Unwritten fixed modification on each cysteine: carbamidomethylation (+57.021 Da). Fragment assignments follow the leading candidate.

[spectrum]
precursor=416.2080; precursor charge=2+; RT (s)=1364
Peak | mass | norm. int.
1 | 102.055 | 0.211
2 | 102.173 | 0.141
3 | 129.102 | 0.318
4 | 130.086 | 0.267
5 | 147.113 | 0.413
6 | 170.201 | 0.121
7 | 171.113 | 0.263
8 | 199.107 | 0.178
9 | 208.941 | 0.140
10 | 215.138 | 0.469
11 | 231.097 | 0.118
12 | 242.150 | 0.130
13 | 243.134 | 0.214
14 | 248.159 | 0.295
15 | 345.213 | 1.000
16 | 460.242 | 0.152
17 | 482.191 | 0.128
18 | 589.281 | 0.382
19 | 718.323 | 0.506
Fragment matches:
147.113,y1 +K
248.159,y2 +T
345.213,y3 +P
460.242,y4 +D
589.281,y5 +E
718.323,y6 +E
243.134,b2 +LE
129.102,y1-H2O
130.086,y1-NH3
215.138,a2
171.113,internal PT-CO
199.107,internal PT
102.055,immonium E
Proposed peptides:
* LEEDPTK: 0.99
Modified residues: none; Mass error: -0.9 ppm; Matched intensity: 86%; Cleavages seen: 6 of 6; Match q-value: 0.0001; Protein: BMA-TLN-1, isoform a (bma-tln-1, A0A0J9Y905); Observed mass: 830.401 Da

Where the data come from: Sample from Brugia malayi. The sample: material: whole worms; time: adult male; treatment: PNGase F deglycosylation in 18O water; extract: total tryptic peptides (no enrichment). Enzymatic digestion was performed using trypsin. Measurements were performed with Q Exactive as the instrument.